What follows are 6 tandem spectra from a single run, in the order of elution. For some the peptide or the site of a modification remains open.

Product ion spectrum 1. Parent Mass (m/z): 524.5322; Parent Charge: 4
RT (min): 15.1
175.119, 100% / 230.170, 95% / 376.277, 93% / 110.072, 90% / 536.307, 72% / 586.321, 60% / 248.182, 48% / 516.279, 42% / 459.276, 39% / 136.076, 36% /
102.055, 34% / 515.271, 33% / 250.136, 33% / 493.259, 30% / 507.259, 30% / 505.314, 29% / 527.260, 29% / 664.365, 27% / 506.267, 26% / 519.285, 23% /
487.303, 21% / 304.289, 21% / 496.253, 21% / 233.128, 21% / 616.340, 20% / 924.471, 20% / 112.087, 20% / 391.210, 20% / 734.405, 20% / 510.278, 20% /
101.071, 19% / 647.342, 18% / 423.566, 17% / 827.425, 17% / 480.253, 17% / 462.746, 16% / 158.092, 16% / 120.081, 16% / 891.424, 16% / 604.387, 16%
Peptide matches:
1. [TMT6plex]-C[Carbamidomethyl]HTGEK[TMT6plex]PYQC[Carbamidomethyl]K[TMT6plex]: high
Molecular formula: C82[13C]12H150N21[15N]3O25S2 | Matched intensity: 53% | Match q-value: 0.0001 | Residues whose order the peaks leave open: C1-H2, G4-K6
Peak assignments: 230.170 (cleaved tag), 376.277 (y1), 110.072 (H immonium), 536.307 (y2), 586.321 (b6(2+)), 136.076 (Y immonium), 102.055 (E immonium), 527.260 (b2), 664.365 (y3), 519.285 (y2-NH3), 924.471 (y5), 391.210 (b6(3+)), 734.405 (y8(2+)), 101.071 (Q immonium), 647.342 (y3-NH3), 423.566 (b7(3+)), 827.425 (y4), 462.746 (y5(2+))

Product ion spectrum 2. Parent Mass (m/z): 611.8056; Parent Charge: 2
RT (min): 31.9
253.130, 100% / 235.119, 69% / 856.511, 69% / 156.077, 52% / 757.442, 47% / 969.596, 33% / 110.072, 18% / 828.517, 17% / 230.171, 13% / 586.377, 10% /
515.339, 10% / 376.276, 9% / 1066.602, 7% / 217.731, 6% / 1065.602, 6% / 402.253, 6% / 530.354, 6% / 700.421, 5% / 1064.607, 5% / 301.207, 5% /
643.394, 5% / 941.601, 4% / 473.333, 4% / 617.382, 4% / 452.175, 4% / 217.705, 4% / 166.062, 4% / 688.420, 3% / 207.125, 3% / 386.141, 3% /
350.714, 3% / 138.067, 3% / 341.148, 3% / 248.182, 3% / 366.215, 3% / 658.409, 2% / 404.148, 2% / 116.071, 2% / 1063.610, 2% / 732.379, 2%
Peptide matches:
1. [Acetyl]-METMASPGK[TMT6plex]: fairly high
Molecular formula: C48[13C]4H88N11[15N]O17S2 | Matched intensity: 7% | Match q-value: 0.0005 | Residues whose order the peaks leave open: M1-T3, P7-G8
Peak assignments: 230.171 (cleaved tag), 376.276 (y1), 530.354 (y3), 617.382 (y4), 688.420 (y5), 386.141 (b3-H2O), 404.148 (b3)

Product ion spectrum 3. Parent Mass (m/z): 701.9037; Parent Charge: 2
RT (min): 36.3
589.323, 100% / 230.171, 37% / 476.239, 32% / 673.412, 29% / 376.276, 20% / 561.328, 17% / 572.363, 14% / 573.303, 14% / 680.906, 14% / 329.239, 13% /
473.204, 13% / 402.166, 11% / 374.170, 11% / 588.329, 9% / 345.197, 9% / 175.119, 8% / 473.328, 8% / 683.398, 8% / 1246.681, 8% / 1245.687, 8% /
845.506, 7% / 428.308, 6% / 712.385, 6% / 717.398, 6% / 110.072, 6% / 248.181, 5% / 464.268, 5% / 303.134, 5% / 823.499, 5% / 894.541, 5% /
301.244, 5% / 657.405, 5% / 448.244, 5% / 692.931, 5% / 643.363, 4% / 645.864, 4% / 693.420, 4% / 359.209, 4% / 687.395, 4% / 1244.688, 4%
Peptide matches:
1. [TMT6plex]-SFEGTLYK[TMT6plex]: medium
Peak assignments: 230.171 (cleaved tag), 376.276 (y1), 464.268 (b2)

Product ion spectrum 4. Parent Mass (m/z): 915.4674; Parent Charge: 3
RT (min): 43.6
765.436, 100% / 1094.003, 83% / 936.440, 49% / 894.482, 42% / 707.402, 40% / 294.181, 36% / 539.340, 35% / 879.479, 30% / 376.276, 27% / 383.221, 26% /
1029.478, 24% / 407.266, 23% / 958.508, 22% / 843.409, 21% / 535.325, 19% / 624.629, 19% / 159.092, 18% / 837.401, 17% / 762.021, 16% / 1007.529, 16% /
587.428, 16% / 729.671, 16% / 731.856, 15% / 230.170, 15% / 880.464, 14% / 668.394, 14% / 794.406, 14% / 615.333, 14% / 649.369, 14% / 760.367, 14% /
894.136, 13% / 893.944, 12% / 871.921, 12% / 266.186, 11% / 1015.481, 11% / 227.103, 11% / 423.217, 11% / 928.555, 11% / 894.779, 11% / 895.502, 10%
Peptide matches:
1. [TMT6plex]-EREEETPAYQGPGIPELLSPM[Oxidation]R: low
Peak assignments: 958.508 (y8), 837.401 (b13(2+)), 731.856 (b10(2+)), 230.170 (cleaved tag), 760.367 (b11(2+)), 894.136 (parent-CH4SO(3+)), 893.944 (b14(2+))

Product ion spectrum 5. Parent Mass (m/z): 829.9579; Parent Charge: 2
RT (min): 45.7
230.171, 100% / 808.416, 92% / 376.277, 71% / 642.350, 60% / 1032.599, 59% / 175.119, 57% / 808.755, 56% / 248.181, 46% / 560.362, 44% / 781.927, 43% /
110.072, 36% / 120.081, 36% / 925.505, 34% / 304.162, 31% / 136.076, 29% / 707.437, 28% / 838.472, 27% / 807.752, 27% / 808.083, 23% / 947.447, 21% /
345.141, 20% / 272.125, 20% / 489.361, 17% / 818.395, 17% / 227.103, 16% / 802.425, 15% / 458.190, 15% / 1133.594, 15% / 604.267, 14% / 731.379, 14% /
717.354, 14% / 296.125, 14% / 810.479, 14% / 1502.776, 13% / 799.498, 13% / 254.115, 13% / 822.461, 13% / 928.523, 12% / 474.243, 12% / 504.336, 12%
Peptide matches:
1. [TMT6plex]-EDSAVFYELK[TMT6plex]: fairly high
Molecular formula: C71[13C]8H121N13[15N]2O23 | Matched intensity: 23% | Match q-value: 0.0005 | Residues whose order the peaks leave open: E1-D2, S3-V5, F6-E8
Peak assignments: 230.171 (cleaved tag), 376.277 (y1), 120.081 (F immonium), 136.076 (Y immonium), 489.361 (y2), 731.379 (b5), 474.243 (b2)

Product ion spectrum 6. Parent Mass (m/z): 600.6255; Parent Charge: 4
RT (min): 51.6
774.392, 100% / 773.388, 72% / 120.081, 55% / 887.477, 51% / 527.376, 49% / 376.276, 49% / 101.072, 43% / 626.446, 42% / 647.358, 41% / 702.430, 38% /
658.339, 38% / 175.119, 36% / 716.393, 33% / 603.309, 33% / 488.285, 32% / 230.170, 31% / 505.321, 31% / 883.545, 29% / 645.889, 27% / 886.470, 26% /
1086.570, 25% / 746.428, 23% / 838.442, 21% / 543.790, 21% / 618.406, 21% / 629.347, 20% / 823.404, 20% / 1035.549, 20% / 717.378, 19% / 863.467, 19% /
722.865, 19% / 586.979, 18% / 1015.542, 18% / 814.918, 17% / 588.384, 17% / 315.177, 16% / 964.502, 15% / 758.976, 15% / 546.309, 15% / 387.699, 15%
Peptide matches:
1. [TMT6plex]-LLAVQELLDK[TMT6plex]EALEK[TMT6plex]: high
Molecular formula: C101[13C]12H194N21[15N]3O31 | Matched intensity: 31% | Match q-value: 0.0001 | Residues whose order the peaks leave open: L1-A3, Q5-E6, D9-A12
Peak assignments: 527.376 (b3), 376.276 (y1), 101.072 (Q immonium), 626.446 (b4), 702.430 (y8(2+)), 230.170 (cleaved tag), 505.321 (y2), 883.545 (b6), 645.889 (y7(2+)), 618.406 (y3), 758.976 (y9(2+))

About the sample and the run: The sample was obtained from Rattus norvegicus. Conditions of this sample: material: adenohypophysis; multiplexed conditions: negative control and GnRH (gonadorelin) treated. Protease: trypsin. Peptides were fragmented with HCD and the spectra were recorded on Q Exactive HF.